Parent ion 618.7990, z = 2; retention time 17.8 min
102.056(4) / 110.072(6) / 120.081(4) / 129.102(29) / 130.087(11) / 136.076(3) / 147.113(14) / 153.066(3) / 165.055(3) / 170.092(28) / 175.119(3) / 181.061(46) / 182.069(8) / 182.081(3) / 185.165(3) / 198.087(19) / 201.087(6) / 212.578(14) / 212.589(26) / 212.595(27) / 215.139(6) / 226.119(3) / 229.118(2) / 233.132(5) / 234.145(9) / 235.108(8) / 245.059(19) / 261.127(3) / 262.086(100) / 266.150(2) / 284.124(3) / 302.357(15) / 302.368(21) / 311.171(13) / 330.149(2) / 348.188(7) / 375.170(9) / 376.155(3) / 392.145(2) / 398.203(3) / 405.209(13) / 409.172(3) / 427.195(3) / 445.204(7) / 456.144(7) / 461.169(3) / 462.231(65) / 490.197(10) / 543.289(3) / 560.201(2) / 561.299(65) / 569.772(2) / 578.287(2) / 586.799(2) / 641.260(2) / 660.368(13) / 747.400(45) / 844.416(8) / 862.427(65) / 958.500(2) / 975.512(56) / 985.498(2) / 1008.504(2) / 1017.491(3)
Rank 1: NM[Oxidation]LDSVVGGNSK 0.99
PTMs: oxidation on M2
Chemical formula: C49H85N15O20S
Theoretical neutral mass: 1235.5816 Da
Precursor error: +1.5 ppm
Bond coverage: 10 of 11
Precursor neutral mass: 1235.583 Da
Order taken from the database: N1-M2
Peak identities:
147.11 y1
234.15 y2
348.19 y3
405.21 y4
462.23 y5
561.30 y6
660.37 y7
747.40 y8
862.43 y9
975.51 y10
262.09 b2
375.17 b3
490.20 b4
129.10 y1-H2O
130.09 y1-NH3
445.20 y5-NH3
543.29 y6-H2O
844.42 y9-H2O
198.09 b2-CH4SO
245.06 b2-NH3
311.17 b3-CH4SO
560.20 b5-NH3
586.80 precursor-CH4SO^2
229.12 LD internal
233.13 M[Oxidation]L-CO internal
261.13 M[Oxidation]L internal
376.16 M[Oxidation]LD internal

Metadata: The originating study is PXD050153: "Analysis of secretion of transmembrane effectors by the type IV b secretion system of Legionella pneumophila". Source species: Legionella pneumophila. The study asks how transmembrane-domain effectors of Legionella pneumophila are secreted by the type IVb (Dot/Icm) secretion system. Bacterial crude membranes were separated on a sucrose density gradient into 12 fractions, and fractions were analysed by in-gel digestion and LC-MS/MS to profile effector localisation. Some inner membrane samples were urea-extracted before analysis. The proteins had been digested by trypsin. MS/MS on Q Exactive, fragmentation by HCD.